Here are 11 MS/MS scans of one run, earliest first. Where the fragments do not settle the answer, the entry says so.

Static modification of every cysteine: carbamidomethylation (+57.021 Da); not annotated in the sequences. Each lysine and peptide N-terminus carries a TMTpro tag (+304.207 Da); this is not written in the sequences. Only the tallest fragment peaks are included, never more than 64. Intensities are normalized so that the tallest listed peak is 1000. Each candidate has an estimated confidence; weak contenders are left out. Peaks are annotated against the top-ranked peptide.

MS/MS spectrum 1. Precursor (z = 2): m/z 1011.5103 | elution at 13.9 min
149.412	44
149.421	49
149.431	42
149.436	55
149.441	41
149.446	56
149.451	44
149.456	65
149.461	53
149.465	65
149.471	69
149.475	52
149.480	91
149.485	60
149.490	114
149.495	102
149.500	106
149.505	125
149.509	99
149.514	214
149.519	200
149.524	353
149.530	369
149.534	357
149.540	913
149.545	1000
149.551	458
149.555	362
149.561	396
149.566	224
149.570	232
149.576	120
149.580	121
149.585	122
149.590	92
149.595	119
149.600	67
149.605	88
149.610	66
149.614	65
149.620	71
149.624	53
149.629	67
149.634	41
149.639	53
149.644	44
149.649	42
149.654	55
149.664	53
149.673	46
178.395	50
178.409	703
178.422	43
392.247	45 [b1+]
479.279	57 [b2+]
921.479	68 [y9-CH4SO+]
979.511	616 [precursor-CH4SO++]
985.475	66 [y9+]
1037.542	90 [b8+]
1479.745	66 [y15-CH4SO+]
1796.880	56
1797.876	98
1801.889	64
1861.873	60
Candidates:
  SSPSSSSLPSPM[Oxidation]SPTPR (prob. 35%)
  something else (prob. 65%)
Observed mass: 2021.006 Da

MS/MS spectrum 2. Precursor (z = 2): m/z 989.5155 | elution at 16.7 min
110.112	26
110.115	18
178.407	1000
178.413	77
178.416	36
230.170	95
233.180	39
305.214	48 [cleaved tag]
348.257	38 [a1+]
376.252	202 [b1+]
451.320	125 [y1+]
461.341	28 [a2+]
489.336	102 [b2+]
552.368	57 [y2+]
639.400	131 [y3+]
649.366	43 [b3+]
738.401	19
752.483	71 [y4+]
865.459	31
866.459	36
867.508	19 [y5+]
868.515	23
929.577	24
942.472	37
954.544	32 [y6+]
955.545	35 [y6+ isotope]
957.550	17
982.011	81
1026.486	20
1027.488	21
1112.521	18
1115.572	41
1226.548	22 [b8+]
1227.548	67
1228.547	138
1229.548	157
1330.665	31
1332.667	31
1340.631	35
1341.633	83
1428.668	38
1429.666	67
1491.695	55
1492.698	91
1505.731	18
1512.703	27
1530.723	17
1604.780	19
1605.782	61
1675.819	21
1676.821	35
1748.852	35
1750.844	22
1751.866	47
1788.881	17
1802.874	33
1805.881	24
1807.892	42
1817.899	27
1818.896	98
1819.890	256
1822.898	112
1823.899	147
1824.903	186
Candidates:
  AICSQCSDISTK (prob. 99%)
Organism: Homo sapiens
Observed mass: 1977.016 Da

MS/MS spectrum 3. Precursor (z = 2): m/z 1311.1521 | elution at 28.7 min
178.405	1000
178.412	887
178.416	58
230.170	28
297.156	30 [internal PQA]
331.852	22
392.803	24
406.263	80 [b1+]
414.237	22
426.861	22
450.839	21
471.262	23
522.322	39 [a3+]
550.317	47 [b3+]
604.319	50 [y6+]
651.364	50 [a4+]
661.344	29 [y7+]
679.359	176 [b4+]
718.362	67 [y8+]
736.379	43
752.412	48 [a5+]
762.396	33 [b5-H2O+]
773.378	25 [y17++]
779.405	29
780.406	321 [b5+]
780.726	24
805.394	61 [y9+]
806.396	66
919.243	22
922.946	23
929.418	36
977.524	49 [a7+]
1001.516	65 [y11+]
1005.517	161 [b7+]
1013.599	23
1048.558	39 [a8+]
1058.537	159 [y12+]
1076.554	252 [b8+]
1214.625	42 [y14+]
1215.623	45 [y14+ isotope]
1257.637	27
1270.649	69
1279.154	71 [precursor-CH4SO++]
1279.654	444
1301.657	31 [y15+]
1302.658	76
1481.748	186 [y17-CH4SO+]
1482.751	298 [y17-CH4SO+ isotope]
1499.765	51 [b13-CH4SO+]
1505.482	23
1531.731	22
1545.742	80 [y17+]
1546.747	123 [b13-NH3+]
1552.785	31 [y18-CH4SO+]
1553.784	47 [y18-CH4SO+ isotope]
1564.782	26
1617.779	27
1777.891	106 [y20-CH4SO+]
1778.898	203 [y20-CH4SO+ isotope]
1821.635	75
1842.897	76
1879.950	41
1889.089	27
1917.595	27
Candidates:
  TGSETPQAPM[Oxidation]SGVGPVSGGPGGFGR[Methyl] (prob. 80%)
  something else (prob. 20%)
Observed mass: 2620.290 Da

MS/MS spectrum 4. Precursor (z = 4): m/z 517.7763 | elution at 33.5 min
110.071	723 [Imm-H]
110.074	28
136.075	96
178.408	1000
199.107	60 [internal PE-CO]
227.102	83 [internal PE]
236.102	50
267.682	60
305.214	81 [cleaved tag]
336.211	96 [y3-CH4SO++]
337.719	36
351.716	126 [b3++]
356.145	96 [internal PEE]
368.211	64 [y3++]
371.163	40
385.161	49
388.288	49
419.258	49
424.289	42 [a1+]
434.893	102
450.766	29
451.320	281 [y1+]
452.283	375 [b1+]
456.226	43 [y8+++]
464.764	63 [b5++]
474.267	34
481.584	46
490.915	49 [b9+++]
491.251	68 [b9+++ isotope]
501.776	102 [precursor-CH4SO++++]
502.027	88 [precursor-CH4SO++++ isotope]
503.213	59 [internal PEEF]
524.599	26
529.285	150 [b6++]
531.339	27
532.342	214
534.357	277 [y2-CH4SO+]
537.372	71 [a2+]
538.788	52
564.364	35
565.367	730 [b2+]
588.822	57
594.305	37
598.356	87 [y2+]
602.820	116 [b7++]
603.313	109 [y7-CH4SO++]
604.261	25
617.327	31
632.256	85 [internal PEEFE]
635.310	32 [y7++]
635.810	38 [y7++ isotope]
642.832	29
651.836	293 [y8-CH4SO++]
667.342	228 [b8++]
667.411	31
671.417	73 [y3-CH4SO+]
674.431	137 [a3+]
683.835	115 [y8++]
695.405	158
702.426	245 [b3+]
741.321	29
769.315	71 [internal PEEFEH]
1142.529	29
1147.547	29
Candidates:
  FLHPEEFEHM[Oxidation]K (prob. 99%)
Organism: Homo sapiens
Observed mass: 2067.076 Da

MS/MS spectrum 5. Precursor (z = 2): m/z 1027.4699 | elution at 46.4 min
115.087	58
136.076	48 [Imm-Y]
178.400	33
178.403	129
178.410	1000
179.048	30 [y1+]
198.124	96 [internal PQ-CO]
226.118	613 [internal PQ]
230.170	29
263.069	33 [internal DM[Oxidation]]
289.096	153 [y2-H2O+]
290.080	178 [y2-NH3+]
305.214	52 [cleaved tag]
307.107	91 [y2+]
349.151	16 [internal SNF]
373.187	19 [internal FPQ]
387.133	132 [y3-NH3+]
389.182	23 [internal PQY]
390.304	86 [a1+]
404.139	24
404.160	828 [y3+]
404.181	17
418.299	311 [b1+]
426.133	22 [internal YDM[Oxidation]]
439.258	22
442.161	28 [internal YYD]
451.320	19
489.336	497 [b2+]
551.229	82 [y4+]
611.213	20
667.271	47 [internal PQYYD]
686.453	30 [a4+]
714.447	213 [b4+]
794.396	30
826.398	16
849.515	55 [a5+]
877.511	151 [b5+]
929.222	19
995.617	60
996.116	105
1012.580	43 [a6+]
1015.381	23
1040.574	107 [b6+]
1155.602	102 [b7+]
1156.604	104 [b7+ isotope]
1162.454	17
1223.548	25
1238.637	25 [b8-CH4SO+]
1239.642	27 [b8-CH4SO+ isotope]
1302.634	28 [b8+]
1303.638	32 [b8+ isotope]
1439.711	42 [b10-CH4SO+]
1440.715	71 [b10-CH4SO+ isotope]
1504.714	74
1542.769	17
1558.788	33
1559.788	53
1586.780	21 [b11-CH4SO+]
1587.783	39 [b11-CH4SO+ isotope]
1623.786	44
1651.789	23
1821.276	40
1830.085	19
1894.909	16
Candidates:
  IAPQYYDM[Oxidation]SNFPQC (prob. 99%)
Organism: Homo sapiens
Observed mass: 2052.925 Da

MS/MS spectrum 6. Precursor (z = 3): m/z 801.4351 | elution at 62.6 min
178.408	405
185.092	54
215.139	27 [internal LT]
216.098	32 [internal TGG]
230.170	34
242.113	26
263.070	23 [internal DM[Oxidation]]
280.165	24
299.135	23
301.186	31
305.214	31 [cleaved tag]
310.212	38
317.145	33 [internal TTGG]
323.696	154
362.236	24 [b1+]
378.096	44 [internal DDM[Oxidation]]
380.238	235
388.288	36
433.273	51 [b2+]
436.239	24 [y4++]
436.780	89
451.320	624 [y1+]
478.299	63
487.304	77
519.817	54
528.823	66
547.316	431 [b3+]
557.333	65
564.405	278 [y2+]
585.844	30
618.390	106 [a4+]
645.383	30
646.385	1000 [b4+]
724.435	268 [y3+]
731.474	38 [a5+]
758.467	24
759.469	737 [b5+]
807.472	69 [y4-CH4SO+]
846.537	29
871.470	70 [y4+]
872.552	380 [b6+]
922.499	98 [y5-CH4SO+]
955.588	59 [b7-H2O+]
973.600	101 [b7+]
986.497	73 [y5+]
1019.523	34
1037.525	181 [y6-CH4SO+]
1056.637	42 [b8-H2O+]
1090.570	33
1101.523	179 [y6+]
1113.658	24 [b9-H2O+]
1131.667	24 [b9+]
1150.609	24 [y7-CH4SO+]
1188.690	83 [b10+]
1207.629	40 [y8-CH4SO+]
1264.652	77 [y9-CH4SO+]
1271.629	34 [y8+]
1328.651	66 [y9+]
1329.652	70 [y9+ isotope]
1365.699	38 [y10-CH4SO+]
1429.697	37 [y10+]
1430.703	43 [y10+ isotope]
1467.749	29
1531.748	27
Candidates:
  GANVILTTGGIDDM[Oxidation]CLK (prob. 99%)
Organism: Homo sapiens
Observed mass: 2401.283 Da

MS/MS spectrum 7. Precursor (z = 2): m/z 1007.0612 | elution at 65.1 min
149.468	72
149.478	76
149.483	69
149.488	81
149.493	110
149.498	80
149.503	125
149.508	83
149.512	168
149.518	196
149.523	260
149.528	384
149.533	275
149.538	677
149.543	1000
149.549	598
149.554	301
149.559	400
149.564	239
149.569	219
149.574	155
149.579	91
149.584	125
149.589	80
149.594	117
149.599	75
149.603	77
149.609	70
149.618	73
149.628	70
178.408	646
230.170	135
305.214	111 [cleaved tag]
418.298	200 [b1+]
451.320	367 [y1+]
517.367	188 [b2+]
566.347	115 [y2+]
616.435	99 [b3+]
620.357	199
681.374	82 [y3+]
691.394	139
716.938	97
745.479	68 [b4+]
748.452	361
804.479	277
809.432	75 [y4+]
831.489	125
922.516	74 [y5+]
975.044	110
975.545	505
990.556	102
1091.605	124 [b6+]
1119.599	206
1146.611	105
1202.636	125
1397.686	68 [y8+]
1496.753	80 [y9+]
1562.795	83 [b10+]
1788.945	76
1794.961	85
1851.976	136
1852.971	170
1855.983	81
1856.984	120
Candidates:
  LVVEW[Dioxidation]QLQDDK (prob. 40%)
  something else (prob. 60%)
Observed mass: 2012.108 Da

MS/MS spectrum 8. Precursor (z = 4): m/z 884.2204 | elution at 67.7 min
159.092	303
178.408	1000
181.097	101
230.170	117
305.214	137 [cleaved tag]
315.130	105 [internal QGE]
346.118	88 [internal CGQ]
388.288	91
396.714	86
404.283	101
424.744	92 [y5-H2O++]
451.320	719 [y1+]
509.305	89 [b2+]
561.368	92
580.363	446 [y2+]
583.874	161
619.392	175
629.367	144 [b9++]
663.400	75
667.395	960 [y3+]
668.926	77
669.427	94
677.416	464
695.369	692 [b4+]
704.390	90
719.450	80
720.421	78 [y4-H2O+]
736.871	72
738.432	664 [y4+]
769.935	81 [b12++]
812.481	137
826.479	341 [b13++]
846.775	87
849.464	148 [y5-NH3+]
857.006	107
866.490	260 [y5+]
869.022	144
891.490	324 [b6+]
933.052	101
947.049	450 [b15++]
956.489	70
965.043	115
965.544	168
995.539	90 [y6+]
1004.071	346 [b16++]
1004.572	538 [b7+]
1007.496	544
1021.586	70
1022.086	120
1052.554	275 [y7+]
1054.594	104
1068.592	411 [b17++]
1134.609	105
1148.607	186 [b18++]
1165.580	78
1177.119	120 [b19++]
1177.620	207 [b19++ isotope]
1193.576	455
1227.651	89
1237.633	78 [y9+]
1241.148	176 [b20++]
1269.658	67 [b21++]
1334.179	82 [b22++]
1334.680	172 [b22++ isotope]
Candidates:
  GFGEPVLPRPPSLIQNECGQGEQASEK isolated at M+1 (prob. 90%)
Organism: Homo sapiens
Observed mass: 3532.852 Da (M+1 peak)

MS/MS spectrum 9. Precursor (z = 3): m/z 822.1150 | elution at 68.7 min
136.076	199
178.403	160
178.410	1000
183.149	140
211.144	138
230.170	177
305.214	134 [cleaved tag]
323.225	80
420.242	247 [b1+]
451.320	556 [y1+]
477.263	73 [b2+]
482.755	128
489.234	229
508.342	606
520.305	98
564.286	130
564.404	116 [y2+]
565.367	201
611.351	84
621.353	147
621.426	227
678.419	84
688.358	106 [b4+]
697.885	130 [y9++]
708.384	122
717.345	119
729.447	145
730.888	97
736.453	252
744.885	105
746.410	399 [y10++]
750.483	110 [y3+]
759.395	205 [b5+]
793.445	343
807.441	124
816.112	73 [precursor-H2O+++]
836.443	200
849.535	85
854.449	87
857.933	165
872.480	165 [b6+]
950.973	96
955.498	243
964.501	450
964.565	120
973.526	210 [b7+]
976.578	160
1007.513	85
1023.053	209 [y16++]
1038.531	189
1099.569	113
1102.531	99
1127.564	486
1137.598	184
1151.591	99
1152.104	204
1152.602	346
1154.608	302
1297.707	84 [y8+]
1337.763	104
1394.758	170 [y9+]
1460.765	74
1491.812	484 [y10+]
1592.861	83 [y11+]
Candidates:
  DGPNALTPPPTTPEWIK plus a sodium ion in place of a proton (+21.982 Da), site not determined (prob. 90%)
Organism: Homo sapiens
Observed mass: 2463.323 Da

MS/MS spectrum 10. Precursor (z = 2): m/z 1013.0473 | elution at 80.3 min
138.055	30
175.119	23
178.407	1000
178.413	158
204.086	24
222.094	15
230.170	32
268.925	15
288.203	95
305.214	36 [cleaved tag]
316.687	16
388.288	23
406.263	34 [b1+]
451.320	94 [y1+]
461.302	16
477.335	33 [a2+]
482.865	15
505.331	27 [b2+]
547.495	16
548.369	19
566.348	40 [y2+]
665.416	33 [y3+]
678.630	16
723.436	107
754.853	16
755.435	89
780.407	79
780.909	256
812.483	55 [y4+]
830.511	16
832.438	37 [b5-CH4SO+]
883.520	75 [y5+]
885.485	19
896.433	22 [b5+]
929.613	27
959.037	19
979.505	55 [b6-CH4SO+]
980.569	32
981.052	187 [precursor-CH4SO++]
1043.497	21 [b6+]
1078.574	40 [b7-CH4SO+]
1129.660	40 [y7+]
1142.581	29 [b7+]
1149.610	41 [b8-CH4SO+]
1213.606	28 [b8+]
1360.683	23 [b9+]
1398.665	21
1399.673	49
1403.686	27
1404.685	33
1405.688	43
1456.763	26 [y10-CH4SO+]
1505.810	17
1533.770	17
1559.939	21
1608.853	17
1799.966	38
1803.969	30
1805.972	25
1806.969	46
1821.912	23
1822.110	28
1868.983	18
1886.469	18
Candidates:
  TVM[Oxidation]EN[Deamidated]FVAFVDK (prob. 98%)
Organism: Bos taurus
Observed mass: 2024.080 Da

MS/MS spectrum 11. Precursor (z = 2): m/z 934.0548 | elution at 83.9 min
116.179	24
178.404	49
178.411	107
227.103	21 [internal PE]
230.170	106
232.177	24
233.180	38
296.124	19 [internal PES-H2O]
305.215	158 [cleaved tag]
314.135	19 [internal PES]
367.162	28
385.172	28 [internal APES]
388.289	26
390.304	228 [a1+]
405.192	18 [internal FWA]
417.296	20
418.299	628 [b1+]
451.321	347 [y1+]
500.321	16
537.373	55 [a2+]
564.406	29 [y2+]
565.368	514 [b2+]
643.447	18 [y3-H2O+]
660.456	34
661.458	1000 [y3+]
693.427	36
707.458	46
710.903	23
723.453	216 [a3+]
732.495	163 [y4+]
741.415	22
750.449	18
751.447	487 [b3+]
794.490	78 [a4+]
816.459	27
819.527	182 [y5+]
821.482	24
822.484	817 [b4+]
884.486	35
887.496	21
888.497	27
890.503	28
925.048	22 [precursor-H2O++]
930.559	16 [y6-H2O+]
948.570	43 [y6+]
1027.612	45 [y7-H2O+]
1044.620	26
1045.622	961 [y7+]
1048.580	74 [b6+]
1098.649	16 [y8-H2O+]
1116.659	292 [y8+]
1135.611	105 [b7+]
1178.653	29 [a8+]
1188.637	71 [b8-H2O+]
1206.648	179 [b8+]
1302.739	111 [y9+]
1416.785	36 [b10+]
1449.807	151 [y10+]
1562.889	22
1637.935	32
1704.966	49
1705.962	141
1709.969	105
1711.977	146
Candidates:
  IFWAPESAPLK (prob. 99%)
Observed mass: 1866.095 Da

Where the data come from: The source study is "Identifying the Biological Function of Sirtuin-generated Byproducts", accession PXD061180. Sample: Homo sapiens. Experimental condition: strain: HCT116; material: cell lysate; extract: soluble fraction after 48-58 °C heat gradient; multiplexed treatments: water control, O-acetyl-ADP-ribose, ADP-ribose, nicotinamide, NAD, AMP (1 mM each). The proteins were cleaved with trypsin. MS2 spectra: HCD, acquired on Orbitrap Fusion Lumos.